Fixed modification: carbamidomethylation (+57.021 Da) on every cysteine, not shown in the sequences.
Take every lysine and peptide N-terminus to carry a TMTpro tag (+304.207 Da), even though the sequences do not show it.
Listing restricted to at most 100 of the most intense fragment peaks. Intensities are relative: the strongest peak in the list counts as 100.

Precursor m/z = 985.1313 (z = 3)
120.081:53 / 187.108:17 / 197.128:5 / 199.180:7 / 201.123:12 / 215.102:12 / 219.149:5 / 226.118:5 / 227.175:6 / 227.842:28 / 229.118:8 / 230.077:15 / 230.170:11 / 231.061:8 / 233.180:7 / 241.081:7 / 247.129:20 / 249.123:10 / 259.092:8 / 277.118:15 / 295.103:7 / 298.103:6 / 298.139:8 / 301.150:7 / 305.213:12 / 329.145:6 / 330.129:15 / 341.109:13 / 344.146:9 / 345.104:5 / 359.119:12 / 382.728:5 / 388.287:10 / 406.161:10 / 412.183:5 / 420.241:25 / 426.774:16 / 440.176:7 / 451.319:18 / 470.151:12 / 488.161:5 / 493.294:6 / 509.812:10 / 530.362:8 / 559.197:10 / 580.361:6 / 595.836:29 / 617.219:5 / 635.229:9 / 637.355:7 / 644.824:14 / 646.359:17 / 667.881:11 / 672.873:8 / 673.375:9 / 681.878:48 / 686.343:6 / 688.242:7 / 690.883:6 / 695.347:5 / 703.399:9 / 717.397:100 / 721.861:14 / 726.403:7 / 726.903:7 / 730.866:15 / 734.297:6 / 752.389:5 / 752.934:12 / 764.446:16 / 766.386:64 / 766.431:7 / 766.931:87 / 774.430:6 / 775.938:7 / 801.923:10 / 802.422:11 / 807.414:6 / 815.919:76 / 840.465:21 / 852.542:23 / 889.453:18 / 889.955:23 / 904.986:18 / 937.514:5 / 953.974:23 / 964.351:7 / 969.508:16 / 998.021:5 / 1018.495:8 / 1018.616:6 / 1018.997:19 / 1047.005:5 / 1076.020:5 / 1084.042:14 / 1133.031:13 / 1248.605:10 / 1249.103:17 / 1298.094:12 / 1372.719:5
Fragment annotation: y2 +LD 247.129, b1 +D 420.241, b2 +K 852.542, b2++ 426.774, b6++ 644.824, b7++ +T 695.347, b8++ +A 730.866, b9++ +A 766.386, b10++ +V 815.919, b11++ +F 889.453, b12++ +E 953.974, b13++ +E 1018.495, b14++ +G 1047.005, b16++ +GD 1133.031, y2-H2O 229.118, b4-H3PO4 1018.616, b4-H3PO4++ 509.812, b6-H3PO4++ 595.836, b7-H3PO4++ 646.359, b7-H2O++ 686.343, b8-H3PO4++ 681.878, b8-H2O++ 721.861, b9-H3PO4++ 717.397, b10-H3PO4++ 766.931, b11-H3PO4++ 840.465, b12-H3PO4++ 904.986, b13-H3PO4++ 969.508, b14-H3PO4++ 998.021, b16-H3PO4++ 1084.042, b19-H3PO4++ 1248.605, internal DV-CO 187.108, internal LL-CO 199.180, internal DV 215.102, internal LL 227.175, internal GGD 230.077, internal DD 231.061, internal EE-H2O 241.081, internal FE-CO 249.123, internal EE 259.092, internal FE 277.118, internal GGDV 329.145, internal DVD 330.129, internal DDL 344.146, internal EGGD 359.119, internal FEE 406.161, internal KP 530.362, Imm-F 120.081, whole tag 305.213, b11++ iso1 889.955, b13++ iso1 1018.997, b19-H3PO4++ iso1 1249.103
Possible peptides:
#1 DKPS[Phospho]GDTAAVFEEGGDVDDLLD (prob. 99%)
Mods: phosphorylation on S4 | Precursor error: -1.8 ppm | Bond coverage: 13 of 21 | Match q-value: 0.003 | Species: Homo sapiens | Neutral mass: 2952.372 Da | Cleavage: one end was not made by the enzyme | Residues whose order the peaks leave open: P3-D6, G15-D16, V17-L20, L21-D22

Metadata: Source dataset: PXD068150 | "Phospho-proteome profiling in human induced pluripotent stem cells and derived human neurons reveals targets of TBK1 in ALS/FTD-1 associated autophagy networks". The specimen is from Homo sapiens. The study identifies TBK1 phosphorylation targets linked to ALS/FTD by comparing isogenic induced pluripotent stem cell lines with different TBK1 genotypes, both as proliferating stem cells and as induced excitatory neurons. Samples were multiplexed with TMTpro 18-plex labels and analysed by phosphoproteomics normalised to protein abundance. Sample conditions: method: TMTpro 18-plex, Orbitrap HCD MS2. The digest was prepared with trypsin. Peptides were fragmented with HCD.